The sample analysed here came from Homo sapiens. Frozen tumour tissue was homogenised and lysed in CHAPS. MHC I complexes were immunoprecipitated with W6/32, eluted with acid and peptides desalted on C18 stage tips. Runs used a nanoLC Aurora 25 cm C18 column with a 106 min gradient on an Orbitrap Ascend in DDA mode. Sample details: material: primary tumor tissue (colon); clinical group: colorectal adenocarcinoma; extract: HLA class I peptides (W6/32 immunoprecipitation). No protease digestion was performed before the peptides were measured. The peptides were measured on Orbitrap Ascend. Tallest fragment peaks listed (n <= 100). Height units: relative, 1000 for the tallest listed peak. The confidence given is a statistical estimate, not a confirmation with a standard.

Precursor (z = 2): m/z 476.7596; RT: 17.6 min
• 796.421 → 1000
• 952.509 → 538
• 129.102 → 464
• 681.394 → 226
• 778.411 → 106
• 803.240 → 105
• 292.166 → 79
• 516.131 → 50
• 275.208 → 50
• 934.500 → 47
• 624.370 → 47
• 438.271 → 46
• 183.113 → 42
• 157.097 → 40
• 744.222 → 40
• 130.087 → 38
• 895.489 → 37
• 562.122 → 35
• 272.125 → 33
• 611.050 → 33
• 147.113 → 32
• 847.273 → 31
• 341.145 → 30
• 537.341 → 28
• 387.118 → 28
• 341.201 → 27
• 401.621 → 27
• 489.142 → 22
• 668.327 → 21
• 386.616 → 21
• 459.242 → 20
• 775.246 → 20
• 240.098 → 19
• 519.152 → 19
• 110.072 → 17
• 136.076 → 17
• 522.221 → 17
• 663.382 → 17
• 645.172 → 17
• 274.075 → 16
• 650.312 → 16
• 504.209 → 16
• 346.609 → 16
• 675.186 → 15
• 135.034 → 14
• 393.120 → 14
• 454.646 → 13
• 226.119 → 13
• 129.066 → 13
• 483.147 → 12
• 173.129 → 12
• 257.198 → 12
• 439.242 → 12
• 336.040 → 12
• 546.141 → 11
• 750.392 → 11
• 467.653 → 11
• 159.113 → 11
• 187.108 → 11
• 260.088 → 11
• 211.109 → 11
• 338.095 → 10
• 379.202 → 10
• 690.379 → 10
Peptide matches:
1. GVDGSVYKK (very strong, 99%)
Chemical formula: C42H69N11O14 | Mass error: +2.2 ppm | Intensity explained: 76% | Bond coverage: 8 of 8 | Protein match: Hexokinase-2 (HK2, P52789) | Location: 411-419 | Precursor neutral mass: 951.505 Da | Residues the ladder does not order: none
Ion assignments: y7 (796.42) | precursor (952.51) | a2 (129.10) | y6 (681.39) | y7-H2O (778.41) | internal YK (292.17) | y2 (275.21) | y5 (624.37) | y3 (438.27) | b2 (157.10) | y1-NH3 (130.09) | y8 (895.49) | b3 (272.13) | y1 (147.11) | y4 (537.34) | y6^2 (341.20) | Y immonium (136.08) | y6-H2O (663.38) | y2-H2O (257.20) | y8-H2O^2 (439.24) | internal SV-CO (159.11) | internal SV (187.11) | internal DGS (260.09)